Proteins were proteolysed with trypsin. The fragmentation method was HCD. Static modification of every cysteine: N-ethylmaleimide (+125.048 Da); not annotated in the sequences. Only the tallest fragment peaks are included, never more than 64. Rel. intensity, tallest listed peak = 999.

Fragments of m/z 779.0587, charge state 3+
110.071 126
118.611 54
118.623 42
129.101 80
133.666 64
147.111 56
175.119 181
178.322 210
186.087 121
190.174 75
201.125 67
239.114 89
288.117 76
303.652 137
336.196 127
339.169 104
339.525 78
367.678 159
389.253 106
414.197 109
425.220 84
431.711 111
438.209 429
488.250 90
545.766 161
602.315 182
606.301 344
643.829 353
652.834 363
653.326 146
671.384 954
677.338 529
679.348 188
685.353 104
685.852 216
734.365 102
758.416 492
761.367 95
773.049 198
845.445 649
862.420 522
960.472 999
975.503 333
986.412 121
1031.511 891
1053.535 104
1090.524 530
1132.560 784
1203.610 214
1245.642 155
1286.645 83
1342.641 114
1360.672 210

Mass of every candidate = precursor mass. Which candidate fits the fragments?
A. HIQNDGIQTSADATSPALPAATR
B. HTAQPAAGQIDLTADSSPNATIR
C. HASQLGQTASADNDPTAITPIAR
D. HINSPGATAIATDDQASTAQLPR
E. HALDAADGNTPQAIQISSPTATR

B, peptide HTAQPAAGQIDLTADSSPNATIR.

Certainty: firm
What each peak is:
  960.47 y9+
  671.38 y6+
  1031.51 y10+
  1132.56 y11+
  845.45 y8+
  1090.52 b11+
  677.34 b7+
  862.42 b9+
  758.42 y7+
  438.21 b4+
  652.83 b13++
  643.83 b13-H2O++
  606.30 b6+
  975.50 b10+
  1203.61 b12+
  1360.67 y13+
  773.05 precursor-H2O+++
  679.35 b14-H2O++
  602.32 b12++
  175.12 y1+
  545.77 b11++
  367.68 b8++
  1245.64 y12+
  303.65 b6++
  336.20 y6++
  110.07 imm H
  186.09 int(GQ)
  431.71 b9++
  414.20 int(GQID)
  389.25 y3+
  339.17 b7++
  734.37 b8+
  488.25 b10++
  239.11 b2+
  1286.65 b13-H2O+
  288.12 int(TAD)